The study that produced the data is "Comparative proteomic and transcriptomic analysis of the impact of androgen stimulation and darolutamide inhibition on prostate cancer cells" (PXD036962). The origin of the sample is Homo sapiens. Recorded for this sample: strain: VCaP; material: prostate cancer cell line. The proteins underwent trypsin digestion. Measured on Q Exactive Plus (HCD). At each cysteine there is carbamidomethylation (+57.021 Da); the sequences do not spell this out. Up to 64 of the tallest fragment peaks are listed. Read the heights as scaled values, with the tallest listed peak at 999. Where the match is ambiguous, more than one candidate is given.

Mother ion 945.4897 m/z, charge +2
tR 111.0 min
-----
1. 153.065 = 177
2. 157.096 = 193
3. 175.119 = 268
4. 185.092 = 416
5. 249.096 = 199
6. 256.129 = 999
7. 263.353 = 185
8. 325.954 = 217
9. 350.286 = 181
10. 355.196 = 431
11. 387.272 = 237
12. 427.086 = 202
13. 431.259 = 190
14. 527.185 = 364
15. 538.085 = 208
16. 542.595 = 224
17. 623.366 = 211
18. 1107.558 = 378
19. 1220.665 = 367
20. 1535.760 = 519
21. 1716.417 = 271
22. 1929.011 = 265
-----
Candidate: SPAVWELAEEYLDIVR
Confidence in the match: probable, 90%
Not ruled out: -
Theoretical neutral mass: 1888.9571 Da; Error: +4.1 ppm; Intensity explained: 57%; Cleavages seen: 7 of 15; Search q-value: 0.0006; Observed mass: 1888.965 Da; Order not fixed by the main ion series: S1-P2, W5-E6, A8-D13, I14-V15
Peak identities: 157.096 a(2) | 175.119 y(1) | 185.092 b(2) | 256.129 b(3) | 355.196 b(4) | 387.272 y(3) | 1107.558 y(9) | 1220.665 y(10) | 1535.760 y(12)